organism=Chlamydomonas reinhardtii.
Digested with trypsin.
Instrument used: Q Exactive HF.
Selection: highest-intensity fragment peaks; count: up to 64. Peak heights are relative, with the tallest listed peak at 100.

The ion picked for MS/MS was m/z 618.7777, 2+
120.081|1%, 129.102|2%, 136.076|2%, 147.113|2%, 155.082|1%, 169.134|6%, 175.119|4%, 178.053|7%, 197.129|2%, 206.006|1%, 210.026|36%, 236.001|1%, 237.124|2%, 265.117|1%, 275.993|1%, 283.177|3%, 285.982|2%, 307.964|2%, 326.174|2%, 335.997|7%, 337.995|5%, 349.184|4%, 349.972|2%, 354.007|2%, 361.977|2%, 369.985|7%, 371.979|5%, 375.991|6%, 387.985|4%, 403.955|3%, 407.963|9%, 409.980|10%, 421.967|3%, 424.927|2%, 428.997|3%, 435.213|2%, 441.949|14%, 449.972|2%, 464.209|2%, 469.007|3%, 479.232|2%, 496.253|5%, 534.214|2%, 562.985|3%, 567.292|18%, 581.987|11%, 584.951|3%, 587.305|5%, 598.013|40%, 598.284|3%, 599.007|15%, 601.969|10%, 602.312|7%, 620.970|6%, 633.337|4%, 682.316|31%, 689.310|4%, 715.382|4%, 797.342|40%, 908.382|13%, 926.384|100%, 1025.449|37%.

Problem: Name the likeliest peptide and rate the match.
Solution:
1) GGPVEDDAFSSR, probability 99%

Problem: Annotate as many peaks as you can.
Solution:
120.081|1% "Imm-F", 129.102|2% "?", 136.076|2% "?", 147.113|2% "?", 155.082|1% "GP internal", 169.134|6% "PV-28 internal", 175.119|4% "y1", 178.053|7% "?", 197.129|2% "PV internal", 206.006|1% "?", 210.026|36% "?", 236.001|1% "?", 237.124|2% "?", 265.117|1% "?", 275.993|1% "?", 283.177|3% "?", 285.982|2% "?", 307.964|2% "?", 326.174|2% "PVE internal", 335.997|7% "?", 337.995|5% "?", 349.184|4% "y3", 349.972|2% "?", 354.007|2% "?", 361.977|2% "?", 369.985|7% "?", 371.979|5% "?", 375.991|6% "?", 387.985|4% "?", 403.955|3% "?", 407.963|9% "?", 409.980|10% "?", 421.967|3% "?", 424.927|2% "?", 428.997|3% "?", 435.213|2% "?", 441.949|14% "?", 449.972|2% "?", 464.209|2% "?", 469.007|3% "?", 479.232|2% "y4-17", 496.253|5% "y4", 534.214|2% "?", 562.985|3% "?", 567.292|18% "y5", 581.987|11% "?", 584.951|3% "?", 587.305|5% "?", 598.013|40% "?", 598.284|3% "?", 599.007|15% "?", 601.969|10% "?", 602.312|7% "?", 620.970|6% "?", 633.337|4% "?", 682.316|31% "y6", 689.310|4% "?", 715.382|4% "?", 797.342|40% "y7", 908.382|13% "y8-18", 926.384|100% "y8", 1025.449|37% "y9".

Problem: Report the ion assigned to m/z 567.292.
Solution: m/z 567.292 = y5; the last 5 residues (AFSSR), charge 1+.

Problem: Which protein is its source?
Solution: ABC transporter domain-containing protein (CHLRE_11g467781v5, A0A2K3D802), residues 41 to 52.